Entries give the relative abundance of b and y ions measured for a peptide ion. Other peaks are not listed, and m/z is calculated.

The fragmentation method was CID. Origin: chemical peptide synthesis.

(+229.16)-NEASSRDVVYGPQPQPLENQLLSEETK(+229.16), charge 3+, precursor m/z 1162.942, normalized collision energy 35
376.276 / 16 <y1>
437.733 / 2 <b6++>
473.256 / 14 <b2>
477.323 / 31 <y2>
495.246 / 33 <b7++>
544.293 / 10 <b3>
588.837 / 8 <y8++>
594.315 / 10 <b9++>
606.366 / 29 <y3>
631.325 / 8 <b4>
645.859 / 4 <y9++>
675.846 / 20 <b10++>
704.357 / 14 <b11++>
718.357 / 10 <b5>
735.409 / 31 <y4>
752.883 / 4 <b12++>
815.448 / 51 <y12++>
816.913 / 45 <b13++>
822.441 / 98 <y5>
865.439 / 16 <b14++>
874.458 / 14 <b6>
879.478 / 2 <y13++>
928.004 / 73 <y14++>
929.468 / 73 <b15++>
935.525 / 57 <y6>
977.995 / 8 <b16++>
989.485 / 41 <b7>
992.033 / 16 <y15++>
1034.537 / 33 <b17++>
1040.560 / 10 <y16++>
1048.609 / 41 <y7>
1069.071 / 18 <y17++>
1088.553 / 37 <b8>
1099.058 / 27 <b18++>
1150.602 / 4 <y18++>
1176.667 / 12 <y8>
1187.622 / 53 <b9>
1220.109 / 49 <b20++>
1249.671 / 12 <y20++>
1276.651 / 59 <b21++>
1290.710 / 51 <y9>
1307.184 / 6 <y21++>
1333.193 / 10 <b22++>
1350.685 / 65 <b10>
1385.235 / 10 <y22++>
1407.707 / 27 <b11>
1419.753 / 24 <y10>
1428.751 / 16 <y23++>
1441.230 / 22 <b24++>
1505.751 / 35 <b25++>
1507.785 / 33 <y25++>
1532.837 / 6 <y11>
1556.275 / 2 <b26++>
1572.307 / 2 <y26++>
1629.890 / 100 <y12>
1632.818 / 80 <b13>
1855.001 / 37 <y14>
1857.929 / 27 <b15>

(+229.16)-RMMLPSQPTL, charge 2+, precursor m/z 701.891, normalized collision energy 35
233.150 / 6 <y2>
330.202 / 28 <y3>
386.271 / 5 <b1>
429.748 / 3 <b5++>
458.261 / 5 <y4>
473.264 / 13 <b6++>
517.312 / 3 <b2>
537.294 / 55 <b7++>
545.293 / 3 <y5>
585.820 / 17 <b8++>
636.344 / 100 <b9++>
642.346 / 25 <y6>
648.352 / 10 <b3>
755.430 / 6 <y7>
761.436 / 53 <b4>
858.489 / 2 <b5>
945.521 / 11 <b6>
1073.580 / 86 <b7>

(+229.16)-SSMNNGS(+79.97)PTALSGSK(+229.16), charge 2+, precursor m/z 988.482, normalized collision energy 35
317.202 / 7 <b1>
376.276 / 49 <y1>
404.234 / 10 <b2>
446.769 / 4 <y7++>
463.308 / 25 <y2>
495.295 / 9 <y8++>
520.329 / 60 <y3>
535.275 / 15 <b3>
578.794 / 29 <y9++>
607.361 / 90 <y4>
649.318 / 30 <b4>
664.326 / 1 <y11++>
720.445 / 100 <y5>
721.348 / 35 <y12++>
763.361 / 53 <b5>
786.868 / 41 <y13++>
791.482 / 78 <y6>
820.382 / 32 <b6>
830.384 / 19 <y14++>
892.530 / 27 <y7>
989.583 / 18 <y8>
1084.433 / 1 <b8>
1156.581 / 7 <y9>
1185.481 / 4 <b9>
1213.603 / 15 <y10>
1256.518 / 31 <b10>
1327.646 / 11 <y11>
1369.602 / 23 <b11>
1441.689 / 12 <y12>
1456.634 / 3 <b12>
1513.656 / 4 <b13>
1572.729 / 4 <y13>
1600.688 / 12 <b14>
1659.761 / 4 <y14>

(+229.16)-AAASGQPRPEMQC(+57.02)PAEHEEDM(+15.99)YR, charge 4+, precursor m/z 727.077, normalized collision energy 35
443.282 / 5 <b3>
485.218 / 42 <y3>
498.198 / 26 <y7++>
530.314 / 5 <b4>
598.238 / 37 <y9++>
600.245 / 11 <y4>
646.764 / 21 <y10++>
663.345 / 26 <b11++>
698.621 / 11 <y16+++>
715.394 / 21 <b6>
769.355 / 26 <b19+++>
807.390 / 100 <b13++>
856.329 / 16 <y13++>
858.330 / 37 <y6>
869.034 / 5 <y22+++>
891.435 / 42 <b15++>
911.063 / 11 <b22+++>
955.956 / 68 <b16++>
969.377 / 11 <y15++>
995.389 / 32 <y7>
1124.431 / 11 <y8>
1292.521 / 5 <y10>

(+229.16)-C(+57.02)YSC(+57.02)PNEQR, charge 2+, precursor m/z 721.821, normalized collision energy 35
303.178 / 53 <y2>
322.162 / 1 <y5++>
390.201 / 33 <b1>
402.177 / 1 <y6++>
432.220 / 5 <y3>
546.263 / 1 <y4>
553.264 / 17 <b2>
640.296 / 33 <b3>
643.316 / 55 <y5>
800.327 / 77 <b4>
803.346 / 16 <y6>
890.378 / 37 <y7>
1011.423 / 23 <b6>
1053.442 / 41 <y8>
1140.465 / 100 <b7>
1268.524 / 20 <b8>

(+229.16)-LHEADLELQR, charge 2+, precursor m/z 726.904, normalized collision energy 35
303.178 / 1 <y2>
343.254 / 19 <b1>
398.214 / 5 <b5++>
416.262 / 21 <y3>
454.756 / 2 <b6++>
480.313 / 12 <b2>
519.277 / 15 <b7++>
545.304 / 3 <y4>
555.781 / 8 <y9++>
575.819 / 4 <b8++>
609.356 / 20 <b3>
639.848 / 3 <b9++>
658.388 / 100 <y5>
680.393 / 7 <b4>
773.415 / 6 <y6>
795.420 / 96 <b5>
844.452 / 26 <y7>
908.504 / 8 <b6>
973.495 / 22 <y8>
1037.547 / 35 <b7>
1110.554 / 52 <y9>
1150.631 / 10 <b8>
1278.689 / 12 <b9>

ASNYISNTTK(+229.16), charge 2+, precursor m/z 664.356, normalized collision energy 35
273.119 / 4 <b3>
376.276 / 31 <y1>
436.183 / 22 <b4>
446.769 / 2 <y6++>
477.323 / 50 <y2>
528.300 / 5 <y7++>
549.267 / 45 <b5>
578.371 / 26 <y3>
585.322 / 18 <y8++>
628.838 / 6 <y9++>
636.299 / 16 <b6>
692.414 / 21 <y4>
750.342 / 9 <b7>
779.446 / 100 <y5>
851.389 / 14 <b8>
892.530 / 27 <y6>
952.437 / 8 <b9>
1055.593 / 5 <y7>
1169.636 / 9 <y8>

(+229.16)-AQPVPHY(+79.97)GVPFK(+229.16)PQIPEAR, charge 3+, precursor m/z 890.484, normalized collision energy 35
301.207 / 7 <b1>
429.266 / 24 <b2>
430.253 / 8 <b6++>
472.251 / 19 <y4>
526.319 / 6 <b3>
551.768 / 3 <b7++>
580.279 / 20 <b8++>
584.356 / 15 <y8++>
585.336 / 5 <y5>
625.387 / 50 <b4>
629.813 / 17 <b9++>
657.890 / 1 <y9++>
706.417 / 100 <y10++>
713.394 / 2 <y6>
722.440 / 3 <b5>
751.873 / 3 <b11++>
755.951 / 4 <y11++>
784.462 / 9 <y12++>
810.447 / 64 <y7>
859.499 / 37 <b6>
905.976 / 7 <y13++>
930.502 / 56 <b12++>
974.506 / 27 <y14++>
979.029 / 2 <b13++>
1023.032 / 52 <y15++>
1043.058 / 10 <b14++>
1072.566 / 19 <y16++>
1099.600 / 39 <b15++>
1102.528 / 3 <b7>
1121.093 / 33 <y17++>
1148.126 / 1 <b16++>
1159.550 / 4 <b8>
1167.705 / 10 <y8>
1185.122 / 1 <y18++>
1212.648 / 52 <b17++>
1248.166 / 6 <b18++>
1258.618 / 30 <b9>
1314.773 / 1 <y9>
1411.826 / 31 <y10>
1502.740 / 3 <b11>
1567.916 / 3 <y12>

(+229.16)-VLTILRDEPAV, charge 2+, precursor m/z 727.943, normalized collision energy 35
286.176 / 6 <y3>
329.239 / 22 <b1>
343.677 / 1 <y6++>
415.219 / 1 <y4>
442.323 / 14 <b2>
463.323 / 7 <b6++>
520.837 / 70 <b7++>
530.246 / 1 <y5>
543.370 / 11 <b3>
563.827 / 1 <y10++>
585.358 / 100 <b8++>
633.885 / 12 <b9++>
656.454 / 16 <b4>
669.403 / 35 <b10++>
686.347 / 7 <y6>
769.539 / 11 <b5>
799.431 / 10 <y7>
912.515 / 11 <y8>
925.640 / 1 <b6>
1013.563 / 29 <y9>
1040.667 / 7 <b7>
1126.647 / 52 <y10>
1169.709 / 12 <b8>

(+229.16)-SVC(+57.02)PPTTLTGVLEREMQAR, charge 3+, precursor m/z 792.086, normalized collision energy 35
246.156 / 1 <y2>
317.202 / 13 <b1>
317.652 / 2 <y5++>
374.215 / 2 <y3>
395.703 / 16 <y6++>
416.271 / 16 <b2>
460.224 / 8 <y7++>
505.255 / 17 <y4>
516.766 / 1 <y8++>
566.301 / 3 <y9++>
576.301 / 45 <b3>
594.811 / 6 <y10++>
634.298 / 11 <y5>
645.335 / 8 <y11++>
673.354 / 5 <b4>
701.877 / 7 <y12++>
752.401 / 7 <y13++>
770.407 / 100 <b5>
802.925 / 3 <y14++>
851.451 / 14 <y15++>
870.979 / 8 <b14++>
871.455 / 12 <b6>
899.978 / 79 <y16++>
919.441 / 7 <y7>
935.501 / 23 <b15++>
972.502 / 12 <b7>
979.993 / 59 <y17++>
1001.021 / 17 <b16++>
1029.527 / 38 <y18++>
1032.526 / 3 <y8>
1065.050 / 18 <b17++>
1085.586 / 5 <b8>
1100.569 / 39 <b18++>
1131.594 / 3 <y9>
1186.634 / 2 <b9>
1188.615 / 1 <y10>
1243.655 / 2 <b10>
1342.724 / 3 <b11>
1584.850 / 3 <b13>